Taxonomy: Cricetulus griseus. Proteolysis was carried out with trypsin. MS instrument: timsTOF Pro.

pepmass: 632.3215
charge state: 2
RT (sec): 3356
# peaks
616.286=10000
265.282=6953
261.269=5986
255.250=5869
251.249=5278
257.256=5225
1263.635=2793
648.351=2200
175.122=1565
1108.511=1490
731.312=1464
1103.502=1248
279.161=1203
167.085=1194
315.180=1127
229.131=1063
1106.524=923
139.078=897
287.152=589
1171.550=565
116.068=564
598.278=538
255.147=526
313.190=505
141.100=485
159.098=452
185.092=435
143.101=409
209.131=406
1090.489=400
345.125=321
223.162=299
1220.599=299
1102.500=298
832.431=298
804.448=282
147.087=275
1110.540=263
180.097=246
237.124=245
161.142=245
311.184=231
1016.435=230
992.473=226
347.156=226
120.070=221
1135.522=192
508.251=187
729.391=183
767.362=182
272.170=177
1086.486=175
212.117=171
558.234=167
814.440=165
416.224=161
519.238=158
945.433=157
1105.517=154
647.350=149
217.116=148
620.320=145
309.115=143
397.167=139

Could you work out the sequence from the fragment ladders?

Precursor at m/z 632.3215 and 2+, hence neutral mass 1262.628 Da.

The y ions, taken from the C-terminus, build up from water plus a proton (19.018):
y1 175.122: +156.104 = R
y2 272.170: +97.048 = P
y4 519.238: +247.068 = a gap consistent with C(+57.02) + S
y5 616.286: +97.048 = P
y6 731.312: +115.026 = D
From the final y ion to the full peptide (MH+): 532.32 = a gap consistent with D + L/I, or E + V, after taking off the terminal +304.21

b series (read from the N-terminus; start 1.007, a proton):
b 648.351: +647.344 = a stretch of undetermined residues
b 832.431: +184.080 = a gap consistent with P + S
b 992.473: +160.042 = C(+57.02)
Last b -> MH+ - H2O (whole peptide): 253.15 = a gap consistent with P + R

Joining the ladders at b 832.431 and y 519.238: 87.03 = S

From these steps alone: <gap 532.32>DPSC(cam)PR.

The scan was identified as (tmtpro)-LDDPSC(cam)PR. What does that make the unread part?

The gap of 532.32 is (tmtpro)-LD, calculated 532.318.
Peptide mass: 1262.625 Da (calculated).

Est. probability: 99%
Peak assignments: 175.122 y1, 255.147 y2-NH3, 272.170 y2, 345.125 int. PSC(cam), 519.238 y4, 598.278 y5-H2O, 616.286 y5, 648.351 b3, 731.312 y6, 814.440 b5-H2O, 832.431 b5, 992.473 b6, 1263.635 p